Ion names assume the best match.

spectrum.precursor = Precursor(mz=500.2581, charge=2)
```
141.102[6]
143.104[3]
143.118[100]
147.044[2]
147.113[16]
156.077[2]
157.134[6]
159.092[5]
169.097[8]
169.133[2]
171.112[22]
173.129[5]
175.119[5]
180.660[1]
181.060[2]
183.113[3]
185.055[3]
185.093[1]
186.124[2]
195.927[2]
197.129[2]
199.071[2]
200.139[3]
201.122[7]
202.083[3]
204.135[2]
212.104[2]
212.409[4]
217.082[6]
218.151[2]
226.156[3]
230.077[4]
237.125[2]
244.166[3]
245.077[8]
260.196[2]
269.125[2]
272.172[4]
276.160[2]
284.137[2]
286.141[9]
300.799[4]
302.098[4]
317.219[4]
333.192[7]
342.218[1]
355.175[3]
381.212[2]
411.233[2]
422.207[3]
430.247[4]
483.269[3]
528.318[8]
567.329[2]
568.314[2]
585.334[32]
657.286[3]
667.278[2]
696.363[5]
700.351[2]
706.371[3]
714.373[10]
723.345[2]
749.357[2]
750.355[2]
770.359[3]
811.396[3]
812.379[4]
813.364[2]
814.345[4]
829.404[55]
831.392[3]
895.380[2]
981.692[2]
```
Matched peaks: 143.118: a2; 147.113: y1; 171.112: b2; 212.104: int. PN; 217.082: int. DE-CO; 245.077: int. DE; 260.196: y2; 269.125: int. GPN; 286.141: b3; 302.098: int. DEG; 317.219: y3; 528.318: y5; 585.334: y6; 696.363: y7-H2O; 714.373: y7; 811.396: y8-H2O; 812.379: y8-NH3; 829.404: y8
Proposed sequence: GIDEGPNGLK (near certain, 99%)
Mods: none
Mass error: -1.6 ppm
Intensity explained: 64%
Cleavages seen: 7 of 9
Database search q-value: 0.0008
Measured neutral mass: 998.502 Da
Order taken from the database: G1-I2, P6-N7

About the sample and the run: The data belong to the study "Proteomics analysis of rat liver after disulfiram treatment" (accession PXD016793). The sample was sourced from Rattus norvegicus. Recorded for this sample: strain: Sprague-Dawley; material: liver; treatment: disulfiram; dose: 100 mg/kg body weight; medium: standard diet; time: 12 weeks. Enzyme: trypsin. MS2 spectra: HCD, acquired on Q Exactive.